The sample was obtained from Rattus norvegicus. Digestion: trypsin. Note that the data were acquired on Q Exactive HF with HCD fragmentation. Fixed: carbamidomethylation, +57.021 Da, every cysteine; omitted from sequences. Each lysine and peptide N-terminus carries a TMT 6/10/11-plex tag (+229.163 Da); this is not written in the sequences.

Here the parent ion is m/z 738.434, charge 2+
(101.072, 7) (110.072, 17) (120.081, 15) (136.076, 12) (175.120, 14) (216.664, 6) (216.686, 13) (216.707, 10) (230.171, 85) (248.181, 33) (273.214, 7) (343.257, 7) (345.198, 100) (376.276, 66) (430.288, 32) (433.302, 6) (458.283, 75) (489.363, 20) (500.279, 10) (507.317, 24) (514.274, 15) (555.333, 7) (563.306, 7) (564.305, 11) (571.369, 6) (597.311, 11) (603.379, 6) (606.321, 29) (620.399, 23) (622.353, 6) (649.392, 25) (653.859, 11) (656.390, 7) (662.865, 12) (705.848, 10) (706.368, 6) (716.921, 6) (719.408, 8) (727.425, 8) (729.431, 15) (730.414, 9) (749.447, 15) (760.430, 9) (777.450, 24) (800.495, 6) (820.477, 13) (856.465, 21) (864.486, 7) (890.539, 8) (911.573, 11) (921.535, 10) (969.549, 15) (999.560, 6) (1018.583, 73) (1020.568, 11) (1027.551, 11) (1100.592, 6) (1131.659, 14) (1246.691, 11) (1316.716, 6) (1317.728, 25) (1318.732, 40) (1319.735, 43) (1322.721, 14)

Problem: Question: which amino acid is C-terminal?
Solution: Lysine, symbol K.

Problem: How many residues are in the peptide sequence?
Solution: The peptide is 9 residues long.

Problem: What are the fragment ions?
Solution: 376.276 y1+ +K; 507.317 y2+ +M; 620.399 y3+ +L; 749.447 y4+ +E; 820.477 y5+ +A; 921.535 y6+ +T; 1018.583 y7+ +P; 1131.659 y8+ +L; 345.198 b1+ +D; 458.283 b2+ +L; 555.333 b3+ +P; 656.390 b4+ +T; 727.425 b5+ +A; 856.465 b6+ +E; 969.549 b7+ +L; 1100.592 b8+ +M; 603.379 y3-NH3+; 430.288 a2+; 729.431 precursor-H2O++; 230.171 intact tag

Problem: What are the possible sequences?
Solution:
* DLPTAELMK - 99%

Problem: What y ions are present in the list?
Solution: y1, y2, y3, y4, y5, y6, y7 and y8.

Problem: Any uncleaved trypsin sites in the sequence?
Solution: Missed sites: 0.

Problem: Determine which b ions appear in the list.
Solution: b1, b2, b3, b4, b5, b6, b7 and b8.